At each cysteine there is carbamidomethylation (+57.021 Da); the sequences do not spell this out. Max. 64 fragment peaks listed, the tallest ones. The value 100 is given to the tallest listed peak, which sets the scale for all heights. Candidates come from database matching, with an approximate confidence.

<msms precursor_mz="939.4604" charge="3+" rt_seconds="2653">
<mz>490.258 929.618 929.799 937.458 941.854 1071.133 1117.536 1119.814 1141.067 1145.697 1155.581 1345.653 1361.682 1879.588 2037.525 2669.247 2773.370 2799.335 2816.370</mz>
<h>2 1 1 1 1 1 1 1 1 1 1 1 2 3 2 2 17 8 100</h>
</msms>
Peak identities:
mz,ion
490.258,y4
1117.536,b10
2816.370,precursor
Proposed sequence: SMGGKEDLIWELLNQAQEHFGK[Carbamyl]DK
Probability correct: 25%
Next best: SMGGKEDLIWELLNQAQEHFGKDK[Carbamyl] (confidence 10%)
Localization is not certain.
Precursor neutral mass: 2815.359 Da

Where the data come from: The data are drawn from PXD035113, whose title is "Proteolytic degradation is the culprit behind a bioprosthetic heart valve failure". Sample organism: Homo sapiens. Proteins were subjected to digestion with trypsin. The data come from maXis.